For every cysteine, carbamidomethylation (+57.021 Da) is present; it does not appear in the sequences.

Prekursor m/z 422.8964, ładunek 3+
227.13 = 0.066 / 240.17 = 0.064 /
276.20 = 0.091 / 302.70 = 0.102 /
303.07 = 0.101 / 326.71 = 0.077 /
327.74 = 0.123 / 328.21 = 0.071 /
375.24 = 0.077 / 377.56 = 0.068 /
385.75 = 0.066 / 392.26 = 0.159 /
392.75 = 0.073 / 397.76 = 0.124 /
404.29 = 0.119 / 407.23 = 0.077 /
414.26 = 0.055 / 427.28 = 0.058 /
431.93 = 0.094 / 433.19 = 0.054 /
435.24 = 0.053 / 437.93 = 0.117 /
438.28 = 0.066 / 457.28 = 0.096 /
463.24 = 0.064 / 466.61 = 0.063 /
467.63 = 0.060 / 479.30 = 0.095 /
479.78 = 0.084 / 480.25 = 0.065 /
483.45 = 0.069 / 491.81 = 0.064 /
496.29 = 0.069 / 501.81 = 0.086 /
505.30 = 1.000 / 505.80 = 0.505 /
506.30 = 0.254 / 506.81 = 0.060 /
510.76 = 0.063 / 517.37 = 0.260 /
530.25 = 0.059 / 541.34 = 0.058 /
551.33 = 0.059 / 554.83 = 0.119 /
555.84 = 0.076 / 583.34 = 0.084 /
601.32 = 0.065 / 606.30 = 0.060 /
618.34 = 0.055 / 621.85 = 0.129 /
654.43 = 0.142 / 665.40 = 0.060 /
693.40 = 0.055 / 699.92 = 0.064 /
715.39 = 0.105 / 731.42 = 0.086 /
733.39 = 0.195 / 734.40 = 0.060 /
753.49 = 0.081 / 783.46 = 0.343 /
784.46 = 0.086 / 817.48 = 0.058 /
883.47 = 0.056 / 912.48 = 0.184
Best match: TGVPEEHIKTR (99%)
PTMs: none; Molecular formula: C54H91N17O18; Calculated monoisotopic mass: 1265.6728 Da; Error: -4.3 ppm; Explained intensity: 38%; Bond coverage: 9 of 10; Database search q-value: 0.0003; Organism: Homo sapiens; Measured neutral mass: 1265.667 Da
Labelled peaks: 276.20 (y2); 404.29 (y3); 517.37 (y4); 654.43 (y5); 327.74 (y5++); 783.46 (y6); 392.26 (y6++); 912.48 (y7); 505.30 (y8++); 554.83 (y9++); 583.34 (y10++); 240.17 (b3-H2O); 784.46 (y6 iso1)

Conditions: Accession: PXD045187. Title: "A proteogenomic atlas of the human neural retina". Sample source (organism): Homo sapiens. The sample: material: neural retina; clinical group: healthy (no visual impairment). Enzyme used for proteolysis: chymotrypsin. Which instrument? timsTOF Pro 2. Fragment tolerance: 0.5 m/z.